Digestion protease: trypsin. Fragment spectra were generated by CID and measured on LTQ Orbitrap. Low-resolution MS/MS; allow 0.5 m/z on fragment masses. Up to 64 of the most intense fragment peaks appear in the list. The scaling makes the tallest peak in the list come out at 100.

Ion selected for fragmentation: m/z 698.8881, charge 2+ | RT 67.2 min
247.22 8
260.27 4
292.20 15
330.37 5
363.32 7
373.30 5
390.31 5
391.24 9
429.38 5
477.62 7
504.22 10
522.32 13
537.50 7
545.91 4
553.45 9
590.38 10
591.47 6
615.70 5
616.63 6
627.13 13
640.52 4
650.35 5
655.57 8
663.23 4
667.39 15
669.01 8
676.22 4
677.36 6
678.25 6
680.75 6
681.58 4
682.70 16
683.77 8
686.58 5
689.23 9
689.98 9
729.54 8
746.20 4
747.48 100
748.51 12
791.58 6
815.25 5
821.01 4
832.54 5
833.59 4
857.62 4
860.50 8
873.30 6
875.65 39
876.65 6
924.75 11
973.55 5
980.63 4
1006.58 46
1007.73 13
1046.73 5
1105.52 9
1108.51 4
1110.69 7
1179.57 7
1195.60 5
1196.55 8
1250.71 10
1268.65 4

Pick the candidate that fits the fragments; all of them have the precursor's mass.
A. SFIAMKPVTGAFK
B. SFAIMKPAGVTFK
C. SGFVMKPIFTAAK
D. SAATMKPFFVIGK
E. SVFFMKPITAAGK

(C)
b and y ion matches: 3 for A, 4 for B, 19 for C, 3 for D and 2 for E.

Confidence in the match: 99%
Explained peaks:
| m/z | ion |
|---|---|
| 292.20 | b3 |
| 363.32 | a4 |
| 390.31 | y4 |
| 391.24 | b4 |
| 522.32 | b5 |
| 553.45 | y10++ |
| 590.38 | b11++ |
| 627.13 | y11++ |
| 655.57 | y12++ |
| 689.98 | precursor-H2O++ |
| 747.48 | y7 |
| 748.51 | y7 isotope |
| 832.54 | a8 |
| 857.62 | y8-H2O |
| 860.50 | b8 |
| 875.65 | y8 |
| 876.65 | y8 isotope |
| 1006.58 | y9 |
| 1007.73 | y9 isotope |
| 1105.52 | y10 |
| 1108.51 | b10 |
| 1179.57 | b11 |
| 1250.71 | b12 |